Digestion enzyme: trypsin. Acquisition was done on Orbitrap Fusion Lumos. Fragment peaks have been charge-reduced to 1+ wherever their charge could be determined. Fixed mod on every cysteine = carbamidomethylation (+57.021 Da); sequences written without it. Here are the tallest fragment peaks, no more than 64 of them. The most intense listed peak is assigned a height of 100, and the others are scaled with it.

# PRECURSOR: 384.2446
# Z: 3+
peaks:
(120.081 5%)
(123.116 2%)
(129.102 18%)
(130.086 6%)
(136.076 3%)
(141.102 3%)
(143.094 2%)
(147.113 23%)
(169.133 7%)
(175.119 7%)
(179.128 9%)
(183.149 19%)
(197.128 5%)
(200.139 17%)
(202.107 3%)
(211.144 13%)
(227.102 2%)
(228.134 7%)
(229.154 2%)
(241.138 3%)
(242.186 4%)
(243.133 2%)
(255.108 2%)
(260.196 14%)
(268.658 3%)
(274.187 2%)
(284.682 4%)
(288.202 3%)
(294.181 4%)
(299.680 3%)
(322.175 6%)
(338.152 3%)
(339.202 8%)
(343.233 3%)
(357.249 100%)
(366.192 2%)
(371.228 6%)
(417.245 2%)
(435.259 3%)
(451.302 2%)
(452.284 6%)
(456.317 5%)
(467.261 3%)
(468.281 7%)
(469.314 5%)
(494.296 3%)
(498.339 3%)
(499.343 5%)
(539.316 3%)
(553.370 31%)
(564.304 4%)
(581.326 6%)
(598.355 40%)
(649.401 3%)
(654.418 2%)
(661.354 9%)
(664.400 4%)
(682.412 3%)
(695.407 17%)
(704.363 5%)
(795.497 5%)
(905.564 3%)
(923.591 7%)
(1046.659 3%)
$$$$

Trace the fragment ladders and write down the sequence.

Precursor m/z 384.2446 at 3+ works out to 1149.712 Da neutral mass.

Reading from the C-terminal end, the y series starts at water plus a proton (19.018):
y1 147.113: +128.095 = K
y2 260.196: +113.083 = L/I
y3 357.249: +97.053 = P
y4 456.317: +99.068 = V
y5 553.370: +97.053 = P
y6 682.412: +129.042 = E
y7 795.497: +113.085 = L/I
y8 923.591: +128.094 = K
Beyond the last y ion, up to the whole peptide (MH+): 227.13 = tentatively A + R, or L/I + N, or Q + V, order unknown

b-ion series, N-terminus onward, starting at 1.007 (a proton):
b2 228.134: +227.127 = tentatively A + R, or L/I + N, or Q + V, order unknown
b4 469.314: +241.180 = tentatively K + L/I, order unknown
b5 598.355: +129.041 = E
b6 695.407: +97.052 = P

Combined: {227.127}KLEPVPLK. These steps give only the mass of each gap. Each L may be isoleucine.

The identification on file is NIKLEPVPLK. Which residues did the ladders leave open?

NI weighs 227.127, for the gap of 227.127.
Calculated mass 1149.712 Da; observed 1149.712 Da.

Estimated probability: 99%
Explained peaks: {"y1": 147.113, "y2": 260.196, "y3": 357.249, "y3++": 179.128, "y4": 456.317, "y5": 553.370, "y6": 682.412, "y7": 795.497, "y8": 923.591, "b2": 228.134, "b4": 469.314, "b5": 598.355, "b5++": 299.680, "b6": 695.407, "y1-H2O": 129.102, "y1-NH3": 130.086, "y2-H2O": 242.186, "y6-H2O": 664.400, "b3-NH3": 339.202, "b4-H2O": 451.302, "b4-NH3": 452.284, "b5-NH3": 581.326, "b9-NH3++": 494.296, "a2": 200.139, "int PV-CO": 169.133, "int PL-CO": 183.149, "int PV": 197.128, "int PL": 211.144, "int EP": 227.102, "int LE": 243.133, "int PVP": 294.181, "int KLE": 371.228, "int KLEP": 468.281}